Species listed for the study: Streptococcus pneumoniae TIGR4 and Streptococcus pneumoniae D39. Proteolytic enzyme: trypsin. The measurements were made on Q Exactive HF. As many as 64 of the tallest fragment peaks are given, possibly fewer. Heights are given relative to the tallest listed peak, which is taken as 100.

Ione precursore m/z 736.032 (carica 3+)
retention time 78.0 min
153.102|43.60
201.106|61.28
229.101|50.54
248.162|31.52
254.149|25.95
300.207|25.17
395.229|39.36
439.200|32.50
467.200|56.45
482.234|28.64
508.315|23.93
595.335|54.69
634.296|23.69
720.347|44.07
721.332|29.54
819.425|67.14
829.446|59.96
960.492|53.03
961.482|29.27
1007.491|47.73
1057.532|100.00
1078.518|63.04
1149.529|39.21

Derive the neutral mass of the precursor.
M = (m/z − 1.00728) × 3 = 2205.074 Da.

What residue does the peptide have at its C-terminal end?
Residue: lysine (K).

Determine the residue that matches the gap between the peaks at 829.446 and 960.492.
Subtraction gives 131.046, which matches the residue mass of methionine (M) (131.040).

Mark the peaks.
1057.532 = y9 | 819.425 = b9 | 1078.518 = b12 | 201.106 = PM-CO internal | 829.446 = y7 | 467.200 = b5 | 595.335 = y5 | 960.492 = y8 | 229.101 = PM internal | 1007.491 = b11 | 720.347 = b8 | 395.229 = y3 | 1149.529 = b13 | 248.162 = y2 | 254.149 = PGV internal | 508.315 = y4

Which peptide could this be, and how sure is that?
{"ANSGHPGVVMGAAPMAYSLFTK": "near certain"}

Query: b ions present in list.
b5, b8, b9, b11, b12 and b13.

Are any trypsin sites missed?
Count: 0.

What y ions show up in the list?
y2, y3, y4, y5, y7, y8 and y9.

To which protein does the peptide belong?
Probable transketolase (tkt, P22976, Streptococcus pneumoniae), residues 20 to 41.